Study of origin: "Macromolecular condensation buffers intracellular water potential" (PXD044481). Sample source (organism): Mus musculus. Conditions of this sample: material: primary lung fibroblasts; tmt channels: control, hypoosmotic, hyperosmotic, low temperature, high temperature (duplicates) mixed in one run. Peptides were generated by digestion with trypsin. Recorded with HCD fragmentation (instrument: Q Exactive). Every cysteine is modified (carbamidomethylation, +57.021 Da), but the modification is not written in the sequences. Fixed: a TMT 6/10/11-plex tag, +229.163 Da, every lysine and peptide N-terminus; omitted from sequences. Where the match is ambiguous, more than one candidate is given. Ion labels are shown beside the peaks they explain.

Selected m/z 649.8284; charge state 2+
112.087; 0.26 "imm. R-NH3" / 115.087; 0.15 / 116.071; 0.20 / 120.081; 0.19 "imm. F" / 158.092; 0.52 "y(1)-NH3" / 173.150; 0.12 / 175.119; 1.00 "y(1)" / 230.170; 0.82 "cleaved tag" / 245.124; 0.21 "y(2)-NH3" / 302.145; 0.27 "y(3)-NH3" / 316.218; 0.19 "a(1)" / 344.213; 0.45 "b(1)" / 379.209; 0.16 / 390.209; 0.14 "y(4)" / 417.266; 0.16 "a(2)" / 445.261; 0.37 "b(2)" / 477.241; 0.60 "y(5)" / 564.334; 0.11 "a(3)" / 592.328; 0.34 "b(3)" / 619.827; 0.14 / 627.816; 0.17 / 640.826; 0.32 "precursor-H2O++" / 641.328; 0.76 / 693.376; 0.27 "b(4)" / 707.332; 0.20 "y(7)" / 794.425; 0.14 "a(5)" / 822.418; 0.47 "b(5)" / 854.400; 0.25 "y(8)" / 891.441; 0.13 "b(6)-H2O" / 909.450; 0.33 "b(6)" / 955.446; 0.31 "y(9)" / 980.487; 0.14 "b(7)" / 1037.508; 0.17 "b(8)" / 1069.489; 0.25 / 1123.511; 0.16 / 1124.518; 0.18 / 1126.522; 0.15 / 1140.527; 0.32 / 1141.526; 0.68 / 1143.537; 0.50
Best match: NTFTESAGSR - 99%
Modified residues: only the fixed ones; Molecular formula: C51[13C]4H88N15[15N]O20; Error: -3.3 ppm; Intensity explained: 68%; Bonds covered: 9 of 9; Protein's organism: Mus musculus; Residues whose order the peaks leave open: none